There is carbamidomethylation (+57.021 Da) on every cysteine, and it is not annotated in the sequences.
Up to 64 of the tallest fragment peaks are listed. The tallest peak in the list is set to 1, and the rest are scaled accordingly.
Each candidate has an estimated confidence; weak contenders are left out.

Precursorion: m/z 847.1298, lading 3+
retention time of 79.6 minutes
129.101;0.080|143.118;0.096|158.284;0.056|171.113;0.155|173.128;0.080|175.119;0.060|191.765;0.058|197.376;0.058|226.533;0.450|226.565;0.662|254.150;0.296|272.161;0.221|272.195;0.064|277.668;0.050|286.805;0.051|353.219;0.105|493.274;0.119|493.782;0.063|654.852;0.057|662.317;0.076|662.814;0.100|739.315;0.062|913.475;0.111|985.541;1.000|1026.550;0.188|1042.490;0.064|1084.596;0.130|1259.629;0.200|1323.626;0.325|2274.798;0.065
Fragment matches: 175.119 = y1 +R, 985.541 = y10, 493.274 = y10(2+), 1084.596 = y11 +V, 913.475 = b9, 1026.550 = b10 +L, 254.150 = int VPG
Potential peptides:
* EDVKIAAADLLSTQVPGQITSAGVR (confidence 60%)
Neutral mass: 2538.368 Da

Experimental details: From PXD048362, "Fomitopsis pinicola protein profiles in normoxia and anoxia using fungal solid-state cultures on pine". The sample was prepared from Fomitopsis pinicola. Protease: trypsin. The mass spectrometer used for acquisition was Orbitrap Exploris 480.